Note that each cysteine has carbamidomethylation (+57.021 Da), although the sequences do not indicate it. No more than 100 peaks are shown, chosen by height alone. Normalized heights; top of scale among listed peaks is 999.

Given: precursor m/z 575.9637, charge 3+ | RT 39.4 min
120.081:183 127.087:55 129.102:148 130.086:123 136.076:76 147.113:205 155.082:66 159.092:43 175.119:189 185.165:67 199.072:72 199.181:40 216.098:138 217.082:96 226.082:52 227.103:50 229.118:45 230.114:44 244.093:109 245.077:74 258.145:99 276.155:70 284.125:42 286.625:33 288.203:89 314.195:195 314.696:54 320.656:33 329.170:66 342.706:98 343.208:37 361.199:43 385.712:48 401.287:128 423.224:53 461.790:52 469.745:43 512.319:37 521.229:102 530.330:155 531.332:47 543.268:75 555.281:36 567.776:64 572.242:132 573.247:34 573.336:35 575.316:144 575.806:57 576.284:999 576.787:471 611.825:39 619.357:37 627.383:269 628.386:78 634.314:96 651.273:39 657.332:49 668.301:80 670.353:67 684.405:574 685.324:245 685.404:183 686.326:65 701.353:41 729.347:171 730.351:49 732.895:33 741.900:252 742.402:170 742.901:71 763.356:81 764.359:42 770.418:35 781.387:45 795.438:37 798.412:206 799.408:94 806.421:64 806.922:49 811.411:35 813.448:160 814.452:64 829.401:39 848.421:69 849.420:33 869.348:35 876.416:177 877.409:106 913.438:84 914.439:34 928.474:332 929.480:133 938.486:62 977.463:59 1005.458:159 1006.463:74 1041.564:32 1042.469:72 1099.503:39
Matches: {"NEGRDILN(deam)EGPEILR": "99%"}
PTMs: deamidation on N8
Chemical formula: C72H120N22O27
Calculated monoisotopic mass: 1724.8693 Da
Error: -0.0 ppm
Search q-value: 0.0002
Order taken from the database: G3-D5
Peak identities:
127.087 → GP-28 internal
155.082 → GP internal
175.119 → y1
216.098 → a2
217.082 → N(deam)E-28 internal
226.082 → b2-18
227.103 → PE internal
229.118 → DI internal
244.093 → b2
245.077 → N(deam)E internal
284.125 → EGP internal
286.625 → b5^2
288.203 → y2
314.195 → y5^2
314.696 → y5^2+i
342.706 → y6^2
343.208 → y6^2+i
401.287 → y3
512.319 → y4-18
530.330 → y4
531.332 → y4+i
572.242 → b5
573.247 → b5+i
627.383 → y5
628.386 → y5+i
657.332 → a6
668.301 → b6-17
684.405 → y6
685.324 → b6
685.404 → y6+i
686.326 → b6+i
732.895 → y13-18^2
741.900 → y13^2
742.402 → y13^2+i
742.901 → y13^2+2i
770.418 → a7
781.387 → b7-17
795.438 → y7-18
798.412 → b7
806.421 → y14^2
806.922 → y14^2+i
813.448 → y7
814.452 → y7+i
913.438 → b8
914.439 → b8+i
928.474 → y8
929.480 → y8+i
1041.564 → y9
1099.503 → b10

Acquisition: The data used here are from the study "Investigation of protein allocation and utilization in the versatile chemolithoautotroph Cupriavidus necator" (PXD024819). The biological source of the sample is Cupriavidus necator H16. Sample details: strain: H16 (DSM 428); genome: GCA_000009285.2; material: whole cells; setting: chemostat steady state; medium: minimal medium, ammonium limitation (fructose carbon source); dilution rate: 0.25 per hour. The proteins underwent trypsin digestion. Measured on Q Exactive HF (HCD).